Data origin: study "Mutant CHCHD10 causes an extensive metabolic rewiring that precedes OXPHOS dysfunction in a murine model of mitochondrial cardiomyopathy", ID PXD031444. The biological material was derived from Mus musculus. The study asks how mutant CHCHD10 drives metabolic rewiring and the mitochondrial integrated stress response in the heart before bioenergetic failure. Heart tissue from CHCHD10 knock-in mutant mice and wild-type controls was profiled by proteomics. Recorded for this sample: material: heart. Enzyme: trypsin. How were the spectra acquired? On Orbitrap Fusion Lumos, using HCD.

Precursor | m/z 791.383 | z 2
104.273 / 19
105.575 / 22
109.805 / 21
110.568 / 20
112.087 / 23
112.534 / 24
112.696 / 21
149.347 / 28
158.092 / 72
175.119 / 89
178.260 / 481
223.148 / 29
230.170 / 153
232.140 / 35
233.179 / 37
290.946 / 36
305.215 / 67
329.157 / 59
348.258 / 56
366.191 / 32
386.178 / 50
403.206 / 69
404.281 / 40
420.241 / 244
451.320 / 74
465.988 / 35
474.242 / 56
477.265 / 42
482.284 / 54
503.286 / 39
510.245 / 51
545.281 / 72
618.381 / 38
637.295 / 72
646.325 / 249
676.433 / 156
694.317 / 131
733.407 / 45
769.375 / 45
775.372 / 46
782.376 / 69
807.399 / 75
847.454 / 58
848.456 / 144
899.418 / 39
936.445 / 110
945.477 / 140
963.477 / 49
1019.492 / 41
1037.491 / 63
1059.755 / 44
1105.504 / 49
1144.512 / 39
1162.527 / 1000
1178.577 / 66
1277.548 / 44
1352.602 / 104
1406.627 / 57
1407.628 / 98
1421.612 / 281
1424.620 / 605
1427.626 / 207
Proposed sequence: [+304.2071]-DGC[+57.0215]GLETAAGNGR (confidence 99%)
Calculated mass: 1580.7538 Da | Matched intensity: 47% | Bonds covered: 11 of 12 | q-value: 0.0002 | Taxon: Mus musculus | Observed mass: 1580.751 Da
What each peak is:
ion	m/z
imm R-NH3	112.09
y1-NH3	158.09
y1	175.12
y2	232.14
intact tag	305.22
y3-NH3	329.16
y4-NH3	386.18
y4	403.21
b1	420.24
y5	474.24
b2	477.27
y6	545.28
b3	637.30
y7	646.33
b4	694.32
y8	775.37
parent-H2O++	782.38
b5	807.40
b6	936.45
y10	945.48
b7-H2O	1019.49
b7	1037.49
y11	1105.50
y12-H2O	1144.51
y12	1162.53
Probably mixed in: [+304.2071]-VVDDHVEVHAR (2+), giving y4 482.28, b3 618.38, b4 733.41, y7 847.45